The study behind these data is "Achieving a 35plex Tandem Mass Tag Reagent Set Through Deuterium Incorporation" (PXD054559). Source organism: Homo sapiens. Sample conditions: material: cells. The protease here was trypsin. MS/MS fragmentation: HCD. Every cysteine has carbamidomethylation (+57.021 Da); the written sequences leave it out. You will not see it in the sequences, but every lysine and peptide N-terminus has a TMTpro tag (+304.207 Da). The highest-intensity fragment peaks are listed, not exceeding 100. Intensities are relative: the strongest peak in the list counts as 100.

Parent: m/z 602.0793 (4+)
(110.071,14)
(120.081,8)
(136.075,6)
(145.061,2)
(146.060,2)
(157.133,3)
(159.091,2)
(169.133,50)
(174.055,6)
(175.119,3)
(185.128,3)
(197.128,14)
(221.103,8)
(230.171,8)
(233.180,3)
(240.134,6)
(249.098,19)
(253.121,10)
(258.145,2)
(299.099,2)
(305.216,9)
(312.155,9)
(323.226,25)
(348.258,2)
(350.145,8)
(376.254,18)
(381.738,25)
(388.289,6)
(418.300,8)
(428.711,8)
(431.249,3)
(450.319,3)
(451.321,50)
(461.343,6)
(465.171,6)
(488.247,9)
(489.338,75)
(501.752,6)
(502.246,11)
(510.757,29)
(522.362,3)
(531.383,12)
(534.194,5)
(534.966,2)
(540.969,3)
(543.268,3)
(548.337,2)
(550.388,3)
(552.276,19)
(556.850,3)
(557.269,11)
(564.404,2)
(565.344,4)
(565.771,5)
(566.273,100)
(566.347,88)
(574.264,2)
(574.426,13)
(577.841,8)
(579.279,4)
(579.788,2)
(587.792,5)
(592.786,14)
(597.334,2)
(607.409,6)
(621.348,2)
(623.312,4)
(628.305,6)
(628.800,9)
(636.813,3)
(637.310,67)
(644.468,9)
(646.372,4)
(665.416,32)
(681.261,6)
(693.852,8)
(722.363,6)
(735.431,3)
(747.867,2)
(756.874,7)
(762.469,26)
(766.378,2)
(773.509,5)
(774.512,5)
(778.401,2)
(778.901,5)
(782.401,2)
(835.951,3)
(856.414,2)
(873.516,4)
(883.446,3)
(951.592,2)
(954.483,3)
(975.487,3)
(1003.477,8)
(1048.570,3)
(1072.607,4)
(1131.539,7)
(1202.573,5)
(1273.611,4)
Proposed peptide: Q[Ammonia-loss]HTDSFQAALGSLPVDK, probability 0.65 / QHTDSFQ[Ammonia-loss]AALGSLPVDK, probability 0.05 / anything else, probability 0.30
These differ only in where the modification sits.
Peak labels (best match):
b7(2+) 566.273
y2 566.347
b9(2+) 637.310
y1 451.321
internal PV-28 169.133
y3 665.416
y4 762.469
y4(2+) 381.738
b8-18(2+) 592.786
imm(H) 110.071
internal PV 197.128
b7-18(2+) 557.269
b6(2+) 502.246
b9-17(2+) 628.800
whole tag 305.216
internal PVD 312.155
b10(2+) 693.852
imm(F) 120.081
b5(2+) 428.711
b6 1003.477
b7 1131.539
b12-18(2+) 756.874
b11(2+) 722.363
internal LGS-18 240.134
b9-18(2+) 628.305
b8 1202.573
b9 1273.611
a6 975.487
internal AL 185.128
internal AL-28 157.133
internal GS 145.061
b5 856.414
y2-18 548.337
internal LGS 258.145